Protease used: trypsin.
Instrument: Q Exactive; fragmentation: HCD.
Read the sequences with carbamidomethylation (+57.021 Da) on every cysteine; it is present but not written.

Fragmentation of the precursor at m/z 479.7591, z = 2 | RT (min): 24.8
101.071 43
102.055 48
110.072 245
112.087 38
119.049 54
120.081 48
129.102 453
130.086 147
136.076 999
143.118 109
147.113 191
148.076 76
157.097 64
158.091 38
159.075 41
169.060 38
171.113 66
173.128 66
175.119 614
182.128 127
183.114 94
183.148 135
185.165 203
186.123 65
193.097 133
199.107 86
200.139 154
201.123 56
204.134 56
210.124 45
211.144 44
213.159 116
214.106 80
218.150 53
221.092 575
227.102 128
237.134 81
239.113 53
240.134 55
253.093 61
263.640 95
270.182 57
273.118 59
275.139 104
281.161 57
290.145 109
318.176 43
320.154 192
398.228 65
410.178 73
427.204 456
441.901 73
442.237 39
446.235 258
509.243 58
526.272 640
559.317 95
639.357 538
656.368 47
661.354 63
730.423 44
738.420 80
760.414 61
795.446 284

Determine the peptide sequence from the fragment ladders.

With m/z 479.7591 and charge 2+, the precursor has a neutral mass of 957.504 Da.

y ions: C-terminus first, starting mass water plus a proton (19.018):
y1 175.119: +156.101 = R
y2 290.145: +115.026 = D
y3 427.204: +137.059 = H
y4 526.272: +99.068 = V
y5 639.357: +113.085 = L/I
y6 738.420: +99.063 = V
y7 795.446: +57.026 = G
End of the y ladder to MH+: 163.06 = Y

The matched peptide is YGVIVHDR, calculated mass 957.503 Da. The masses do not tell L from I, so that choice is not read from the ladders.

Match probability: 99%
Fragment annotation:
110.072 → H immonium
112.087 → R-NH3 immonium
129.102 → internal GV-CO
136.076 → Y immonium
157.097 → internal GV
158.091 → y1-NH3+
175.119 → y1+
185.165 → internal VI-CO
193.097 → a2+
213.159 → internal VI
221.092 → b2+
237.134 → internal VH
253.093 → internal HD
263.640 → y4++
270.182 → internal GVI
273.118 → y2-NH3+
290.145 → y2+
398.228 → y7++
410.178 → y3-NH3+
427.204 → y3+
509.243 → y4-NH3+
526.272 → y4+
639.357 → y5+
738.420 → y6+
795.446 → y7+